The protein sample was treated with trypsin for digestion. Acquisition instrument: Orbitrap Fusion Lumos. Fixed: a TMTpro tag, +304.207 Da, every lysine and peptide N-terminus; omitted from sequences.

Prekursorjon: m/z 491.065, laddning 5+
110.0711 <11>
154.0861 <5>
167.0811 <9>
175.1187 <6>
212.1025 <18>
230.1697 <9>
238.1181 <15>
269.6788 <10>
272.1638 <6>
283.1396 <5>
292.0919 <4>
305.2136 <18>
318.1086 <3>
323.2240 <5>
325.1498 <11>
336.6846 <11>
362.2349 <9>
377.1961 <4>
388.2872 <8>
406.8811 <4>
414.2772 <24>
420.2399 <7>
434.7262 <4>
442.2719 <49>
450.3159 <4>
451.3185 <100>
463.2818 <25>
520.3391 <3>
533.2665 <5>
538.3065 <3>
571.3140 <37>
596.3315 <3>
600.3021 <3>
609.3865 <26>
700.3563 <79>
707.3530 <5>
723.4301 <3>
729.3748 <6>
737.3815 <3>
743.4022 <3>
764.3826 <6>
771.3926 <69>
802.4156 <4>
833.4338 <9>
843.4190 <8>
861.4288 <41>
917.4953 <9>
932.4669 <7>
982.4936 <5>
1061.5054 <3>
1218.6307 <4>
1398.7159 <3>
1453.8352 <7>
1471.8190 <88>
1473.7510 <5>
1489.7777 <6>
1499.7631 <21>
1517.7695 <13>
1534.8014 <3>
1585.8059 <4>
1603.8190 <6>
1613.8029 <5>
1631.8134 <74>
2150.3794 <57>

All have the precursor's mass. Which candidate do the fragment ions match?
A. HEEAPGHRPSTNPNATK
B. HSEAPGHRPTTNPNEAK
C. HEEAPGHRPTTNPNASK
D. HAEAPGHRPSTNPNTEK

Choice C, HEEAPGHRPTTNPNASK.

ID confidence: 99%
Peaks accounted for:
451.3185  y1
269.6788  y2++
609.3865  y3
723.4301  y4
442.2719  b1
571.3140  b2
700.3563  b3
771.3926  b4
434.7262  b5++
1218.6307  b8
406.8811  b8+++
1517.7695  b11
1631.8134  b12
520.3391  y2-H2O
917.4953  y6-NH3
377.1961  b4-H2O++
1398.7159  b10-H2O
1499.7631  b11-H2O
1613.8029  b12-H2O
414.2772  a1
743.4022  a4
1489.7777  a11
1603.8190  a12
212.1025  internal-NP
283.1396  internal-PNA
110.0711  imm(H)
305.2136  intact tag